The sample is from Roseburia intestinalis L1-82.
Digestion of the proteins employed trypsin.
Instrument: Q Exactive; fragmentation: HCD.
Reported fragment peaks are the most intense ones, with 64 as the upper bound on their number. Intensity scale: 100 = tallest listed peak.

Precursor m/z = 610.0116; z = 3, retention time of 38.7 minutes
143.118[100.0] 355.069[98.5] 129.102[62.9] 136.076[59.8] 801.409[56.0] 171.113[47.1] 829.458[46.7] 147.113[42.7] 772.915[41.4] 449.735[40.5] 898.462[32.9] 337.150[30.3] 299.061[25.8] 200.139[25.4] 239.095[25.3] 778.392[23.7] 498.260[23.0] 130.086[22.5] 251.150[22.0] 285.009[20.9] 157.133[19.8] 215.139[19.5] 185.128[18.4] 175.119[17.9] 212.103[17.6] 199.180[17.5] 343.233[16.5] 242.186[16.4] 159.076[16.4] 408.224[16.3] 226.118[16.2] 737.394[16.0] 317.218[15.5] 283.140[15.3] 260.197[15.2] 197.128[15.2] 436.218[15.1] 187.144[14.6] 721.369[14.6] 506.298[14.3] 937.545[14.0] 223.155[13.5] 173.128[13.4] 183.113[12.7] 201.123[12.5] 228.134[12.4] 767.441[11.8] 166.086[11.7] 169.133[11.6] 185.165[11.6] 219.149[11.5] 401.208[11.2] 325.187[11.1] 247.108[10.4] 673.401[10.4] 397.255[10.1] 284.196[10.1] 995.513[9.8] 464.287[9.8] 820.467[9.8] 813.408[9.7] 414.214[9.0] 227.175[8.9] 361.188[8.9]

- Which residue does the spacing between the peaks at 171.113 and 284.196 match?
  A gap of 113.083 fits leucine or isoleucine (L/I), residue mass 113.084.

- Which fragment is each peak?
  147.113,y(1)
260.197,y(2)
317.218,y(3)
464.287,y(4)
721.369,y(6)
361.188,y(6)++
778.392,y(7)
737.394,y(13)++
772.915,y(14)++
829.458,y(15)++
171.113,b(2)
284.196,b(3)
937.545,b(9)
129.102,y(1)-H2O
130.086,y(1)-NH3
242.186,y(2)-H2O
143.118,a(2)

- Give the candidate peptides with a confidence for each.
  - AVIALREPSLGPC(cam)FGIK - very strong, 99%

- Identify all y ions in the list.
  y1, y2, y3, y4, y6, y7, y13, y14 and y15.

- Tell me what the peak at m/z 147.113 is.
  m/z 147.113 corresponds to y(1), i.e. the last residue (K), charge 1+.